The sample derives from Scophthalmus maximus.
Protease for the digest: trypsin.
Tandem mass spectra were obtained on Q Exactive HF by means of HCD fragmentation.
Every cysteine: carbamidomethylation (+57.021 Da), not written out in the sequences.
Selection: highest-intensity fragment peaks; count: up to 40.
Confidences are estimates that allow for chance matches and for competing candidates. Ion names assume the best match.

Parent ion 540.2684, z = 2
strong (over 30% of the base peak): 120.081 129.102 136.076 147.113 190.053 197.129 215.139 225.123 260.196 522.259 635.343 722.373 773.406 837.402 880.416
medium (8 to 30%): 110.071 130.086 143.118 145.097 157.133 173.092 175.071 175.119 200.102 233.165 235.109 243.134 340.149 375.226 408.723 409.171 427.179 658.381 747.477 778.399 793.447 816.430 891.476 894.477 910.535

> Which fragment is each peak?
129.102 = y1-H2O, 130.086 = y1-NH3, 147.113 = y1, 215.139 = a2, 225.123 = b2-H2O, 243.134 = b2, 260.196 = y2, 340.149 = b3-H2O, 375.226 = y3, 427.179 = b4-H2O, 522.259 = y4, 635.343 = y5, 658.381 = y6-CH4SO, 722.373 = y6, 773.406 = y7-CH4SO, 837.402 = y7

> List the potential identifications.
ELDSLM(ox)DIK (prob. 0.99)

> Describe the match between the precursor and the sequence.
By calculation the m/z is 540.2681, which means an error of +0.6 ppm.

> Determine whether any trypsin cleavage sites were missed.
There are none.